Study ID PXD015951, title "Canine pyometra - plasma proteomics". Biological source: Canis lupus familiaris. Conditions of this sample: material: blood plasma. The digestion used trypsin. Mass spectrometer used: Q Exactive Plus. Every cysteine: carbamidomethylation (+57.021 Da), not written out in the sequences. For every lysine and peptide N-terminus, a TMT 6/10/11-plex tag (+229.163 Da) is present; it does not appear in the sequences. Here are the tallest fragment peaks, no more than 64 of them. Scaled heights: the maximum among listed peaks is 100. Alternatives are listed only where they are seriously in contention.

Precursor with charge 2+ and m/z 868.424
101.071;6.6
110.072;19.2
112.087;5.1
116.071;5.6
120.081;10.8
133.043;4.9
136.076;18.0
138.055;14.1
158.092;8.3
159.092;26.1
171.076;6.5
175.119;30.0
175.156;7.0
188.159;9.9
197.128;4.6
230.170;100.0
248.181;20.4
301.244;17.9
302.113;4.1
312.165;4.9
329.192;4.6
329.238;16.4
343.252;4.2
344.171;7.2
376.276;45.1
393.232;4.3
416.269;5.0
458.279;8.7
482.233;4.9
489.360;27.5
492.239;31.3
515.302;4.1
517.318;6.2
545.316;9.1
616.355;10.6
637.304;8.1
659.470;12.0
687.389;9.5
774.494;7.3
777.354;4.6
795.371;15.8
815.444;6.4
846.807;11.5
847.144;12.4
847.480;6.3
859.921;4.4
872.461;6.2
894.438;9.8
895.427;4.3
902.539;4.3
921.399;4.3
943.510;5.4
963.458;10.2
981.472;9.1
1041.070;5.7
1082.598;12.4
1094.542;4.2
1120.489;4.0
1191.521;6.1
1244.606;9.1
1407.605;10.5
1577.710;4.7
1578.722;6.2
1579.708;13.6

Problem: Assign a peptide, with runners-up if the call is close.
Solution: VSEAAQGAWDMWR (prob. 0.99)

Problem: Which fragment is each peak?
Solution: {"101.071": "immonium Q", "112.087": "immonium R-NH3", "158.092": "y_1-NH3", "159.092": "immonium W", "175.119": "y_1", "230.170": "tag ion", "301.244": "a_1", "329.238": "b_1", "344.171": "y_2-NH3", "416.269": "b_2", "492.239": "y_3", "517.318": "a_3", "545.316": "b_3", "616.355": "b_4", "687.389": "b_5", "815.444": "b_6", "859.921": "p-NH3²⁺", "872.461": "b_7", "921.399": "y_7", "943.510": "b_8", "1120.489": "y_9", "1191.521": "y_10", "1244.606": "b_10", "1407.605": "y_12"}